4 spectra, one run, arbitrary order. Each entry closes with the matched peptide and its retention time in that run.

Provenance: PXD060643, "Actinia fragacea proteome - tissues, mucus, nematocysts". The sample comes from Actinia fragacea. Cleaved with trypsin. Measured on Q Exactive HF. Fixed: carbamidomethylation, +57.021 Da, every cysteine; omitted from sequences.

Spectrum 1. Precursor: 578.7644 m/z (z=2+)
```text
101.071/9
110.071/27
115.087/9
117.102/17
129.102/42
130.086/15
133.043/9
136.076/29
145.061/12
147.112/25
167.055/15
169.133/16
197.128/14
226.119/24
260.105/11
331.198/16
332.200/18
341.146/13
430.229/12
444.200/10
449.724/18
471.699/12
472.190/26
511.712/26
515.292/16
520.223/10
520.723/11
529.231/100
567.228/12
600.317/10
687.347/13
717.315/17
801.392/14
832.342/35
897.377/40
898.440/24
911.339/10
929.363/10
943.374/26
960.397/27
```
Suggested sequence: VPQDLCCHK (confidence 99%)
Explained peaks:
| m/z | ion |
|---|---|
| 529.231 | y8^2 |
| 129.102 | y1-H2O |
| 832.342 | y6 |
| 960.397 | y7 |
| 110.071 | immonium H |
| 472.190 | y7-NH3^2 |
| 943.374 | y7-NH3 |
| 147.112 | y1 |
| 226.119 | internal-PQ |
| 717.315 | y5 |
| 169.133 | a2 |
| 130.086 | y1-NH3 |
| 197.128 | b2 |
| 341.146 | internal-PQD |
| 471.699 | y7-H2O^2 |
| 520.723 | y8-H2O^2 iso1 |
| 520.223 | y8-H2O^2 |
| 444.200 | y3 |
| 101.071 | immonium Q |
| 133.043 | immonium C(cam) |
tR = 12.3 min

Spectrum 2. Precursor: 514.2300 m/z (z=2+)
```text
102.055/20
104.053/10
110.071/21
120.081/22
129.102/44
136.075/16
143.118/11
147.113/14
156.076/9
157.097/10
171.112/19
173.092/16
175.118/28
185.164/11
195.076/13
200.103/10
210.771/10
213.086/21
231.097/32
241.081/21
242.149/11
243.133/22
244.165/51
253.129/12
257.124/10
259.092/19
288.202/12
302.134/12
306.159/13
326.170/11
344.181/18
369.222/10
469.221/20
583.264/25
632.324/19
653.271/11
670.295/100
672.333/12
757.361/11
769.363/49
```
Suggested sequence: EEVSNYMR (confidence 99%)
Explained peaks:
| m/z | ion |
|---|---|
| 670.295 | y5 |
| 769.363 | y6 |
| 231.097 | a2 |
| 175.118 | y1 |
| 583.264 | y4 |
| 241.081 | b2-H2O |
| 469.221 | y3 |
| 102.055 | a1 |
| 259.092 | b2 |
| 136.075 | immonium Y |
| 306.159 | y2 |
| 653.271 | y5-NH3 |
| 104.053 | immonium M |
tR = 23.1 min

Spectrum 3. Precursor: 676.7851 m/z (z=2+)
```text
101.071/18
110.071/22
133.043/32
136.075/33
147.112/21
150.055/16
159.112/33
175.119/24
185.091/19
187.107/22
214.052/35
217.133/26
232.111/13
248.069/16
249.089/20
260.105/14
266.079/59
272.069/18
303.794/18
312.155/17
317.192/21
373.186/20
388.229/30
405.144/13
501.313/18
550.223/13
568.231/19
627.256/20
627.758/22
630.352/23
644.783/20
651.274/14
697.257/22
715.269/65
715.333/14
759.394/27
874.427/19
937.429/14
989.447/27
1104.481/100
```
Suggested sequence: TM(+15.99)DDDEELAAAR (confidence 99%)
Explained peaks:
| m/z | ion |
|---|---|
| 1104.481 | y10 |
| 388.229 | y4 |
| 759.394 | y7 |
| 989.447 | y9 |
| 175.119 | y1 |
| 630.352 | y6 |
| 317.192 | y3 |
| 249.089 | b2 |
| 644.783 | parent-CH4SO^2 |
| 185.091 | b2-CH4SO |
| 874.427 | y8 |
| 501.313 | y5 |
tR = 22.5 min

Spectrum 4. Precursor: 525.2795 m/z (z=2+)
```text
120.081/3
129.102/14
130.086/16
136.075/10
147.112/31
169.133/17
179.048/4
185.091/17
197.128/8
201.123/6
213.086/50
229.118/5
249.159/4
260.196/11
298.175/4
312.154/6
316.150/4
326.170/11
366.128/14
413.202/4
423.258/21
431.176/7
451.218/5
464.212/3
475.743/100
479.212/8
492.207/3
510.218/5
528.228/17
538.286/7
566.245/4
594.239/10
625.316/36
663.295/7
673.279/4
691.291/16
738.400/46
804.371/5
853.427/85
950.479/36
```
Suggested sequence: VPDISDYIK (confidence 99%)
Explained peaks:
| m/z | ion |
|---|---|
| 475.743 | y8^2 |
| 853.427 | y7 |
| 213.086 | internal-PD |
| 738.400 | y6 |
| 950.479 | y8 |
| 625.316 | y5 |
| 147.112 | y1 |
| 423.258 | y3 |
| 185.091 | internal-PD-CO |
| 169.133 | a2 |
| 528.228 | internal-PDISD |
| 691.291 | internal-PDISDY |
| 130.086 | y1-NH3 |
| 129.102 | y1-H2O |
| 366.128 | internal-SDY |
| 260.196 | y2 |
| 326.170 | internal-PDI |
| 136.075 | immonium Y |
| 197.128 | b2 |
| 479.212 | internal-ISDY |
| 431.176 | internal-DISD |
| 538.286 | y4 |
| 312.154 | b3 |
| 201.123 | internal-IS |
| 229.118 | internal-DI |
| 413.202 | internal-PDIS |
| 316.150 | internal-DIS |
tR = 51.8 min